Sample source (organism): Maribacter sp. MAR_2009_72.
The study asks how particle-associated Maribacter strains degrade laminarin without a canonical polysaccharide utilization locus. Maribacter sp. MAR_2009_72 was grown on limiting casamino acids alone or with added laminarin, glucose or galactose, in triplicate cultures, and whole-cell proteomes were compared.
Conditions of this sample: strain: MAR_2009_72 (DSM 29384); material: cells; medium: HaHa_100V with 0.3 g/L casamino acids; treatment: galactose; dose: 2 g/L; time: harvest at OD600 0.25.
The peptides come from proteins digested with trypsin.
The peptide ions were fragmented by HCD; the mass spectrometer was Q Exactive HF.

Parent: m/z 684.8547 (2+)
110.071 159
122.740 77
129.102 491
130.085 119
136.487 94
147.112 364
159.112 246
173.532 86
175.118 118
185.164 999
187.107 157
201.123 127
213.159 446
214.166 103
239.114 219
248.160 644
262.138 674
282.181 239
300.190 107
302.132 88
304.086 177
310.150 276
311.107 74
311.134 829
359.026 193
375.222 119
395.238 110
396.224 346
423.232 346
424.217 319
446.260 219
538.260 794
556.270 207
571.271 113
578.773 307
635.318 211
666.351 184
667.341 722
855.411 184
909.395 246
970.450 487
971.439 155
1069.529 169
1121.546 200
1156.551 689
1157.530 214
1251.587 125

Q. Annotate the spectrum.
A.
y(1)-H2O+	129.102
y(1)-NH3+	130.085
y(1)+	147.112
a(2)+	185.164
b(2)+	213.159
y(2)+	248.160
b(3)-H2O+	282.181
b(3)+	300.190
int(SVD)	302.132
y(10)++	578.773
y(11)++	635.318
y(7)+	855.411
y(8)+	970.450
y(9)+	1069.529
b(10)+	1121.546
y(10)+	1156.551

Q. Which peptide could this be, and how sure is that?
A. {"VLSVDSNKYDTK": 0.99}

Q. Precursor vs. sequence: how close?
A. We calculate m/z 684.8539, so the error is +1.2 ppm.

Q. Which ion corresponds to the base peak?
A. m/z 185.164 is a(2)+: the first 2 residues (VL), charge 1+, minus CO.

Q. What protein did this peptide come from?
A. Nucleoid associated protein NdpA (SAMN05192540_2257, A0A1H4PG28, Maribacter dokdonensis), residues 180 to 191; the same sequence is also encoded elsewhere (other genes: 2).

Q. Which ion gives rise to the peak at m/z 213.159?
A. Identity of m/z 213.159: b(2)+ - the first 2 residues (VL), charge 1+.